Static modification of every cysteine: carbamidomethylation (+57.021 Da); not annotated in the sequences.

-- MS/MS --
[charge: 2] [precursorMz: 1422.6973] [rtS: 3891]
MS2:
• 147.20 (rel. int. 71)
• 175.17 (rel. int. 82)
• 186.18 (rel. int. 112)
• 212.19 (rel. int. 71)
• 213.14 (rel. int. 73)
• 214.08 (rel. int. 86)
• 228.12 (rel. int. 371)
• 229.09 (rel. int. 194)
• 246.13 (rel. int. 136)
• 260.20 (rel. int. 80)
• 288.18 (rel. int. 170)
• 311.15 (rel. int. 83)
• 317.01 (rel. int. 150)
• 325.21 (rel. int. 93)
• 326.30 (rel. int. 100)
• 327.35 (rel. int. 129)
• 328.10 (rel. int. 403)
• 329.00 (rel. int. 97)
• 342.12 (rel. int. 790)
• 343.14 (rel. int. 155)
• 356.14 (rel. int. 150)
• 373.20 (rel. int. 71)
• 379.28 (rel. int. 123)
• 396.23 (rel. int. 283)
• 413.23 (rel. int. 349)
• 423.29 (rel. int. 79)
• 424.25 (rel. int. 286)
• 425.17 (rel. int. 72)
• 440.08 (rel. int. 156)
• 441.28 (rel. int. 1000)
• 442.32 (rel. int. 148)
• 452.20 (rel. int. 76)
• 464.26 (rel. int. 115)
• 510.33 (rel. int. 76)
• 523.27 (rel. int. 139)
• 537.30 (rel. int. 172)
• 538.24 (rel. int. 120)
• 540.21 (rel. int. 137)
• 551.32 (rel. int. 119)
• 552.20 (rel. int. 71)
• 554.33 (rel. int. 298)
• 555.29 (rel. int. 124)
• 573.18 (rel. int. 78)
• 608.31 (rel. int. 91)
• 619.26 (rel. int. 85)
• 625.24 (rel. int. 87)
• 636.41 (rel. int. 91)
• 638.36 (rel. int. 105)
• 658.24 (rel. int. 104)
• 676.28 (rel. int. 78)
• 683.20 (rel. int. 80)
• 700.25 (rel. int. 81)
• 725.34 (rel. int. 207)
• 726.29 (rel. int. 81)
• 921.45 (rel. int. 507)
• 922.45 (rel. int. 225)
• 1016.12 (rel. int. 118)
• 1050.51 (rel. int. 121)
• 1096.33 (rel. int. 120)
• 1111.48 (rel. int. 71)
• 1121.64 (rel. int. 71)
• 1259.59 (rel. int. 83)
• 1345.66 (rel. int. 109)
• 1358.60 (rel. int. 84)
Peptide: INNVLVCPNSNCISHAEPVSSSFAVK as its M+1 isotope - 0.85; alternatively IDNVLVCPNSNCISHAEPVSSSFAVK - 0.05
The evidence is split between these peptides.
PTMs: only the fixed ones | Calculated monoisotopic mass: 2842.3742 Da | Intensity explained: 58% | Observed mass: 2843.380 Da (M+1 peak)
Peak assignments for the leading candidate: 147.20 y1 +K | 246.13 y2 +V | 464.26 y4 +FA | 551.32 y5 +S | 638.36 y6 +S | 725.34 y7 +S | 921.45 y9 +PV | 1050.51 y10 +E | 1121.64 y11 +A | 1345.66 y13 +SH | 1016.12 y19++ | 228.12 b2 +IN | 342.12 b3 +N | 441.28 b4 +V | 554.33 b5 +L | 1111.48 b10 | 325.21 b3-NH3 | 423.29 b4-H2O | 424.25 b4-NH3 | 537.30 b5-NH3 | 636.41 b6-NH3 | 413.23 a4 | 425.17 b4-NH3 13C | 442.32 b4 13C | 555.29 b5 13C | 726.29 y7 13C | 922.45 y9 13C

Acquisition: Protease for the digest: trypsin. Spectrometer: Orbitrap Fusion Lumos. Fragments were measured at unit resolution, so match them within 0.5 m/z.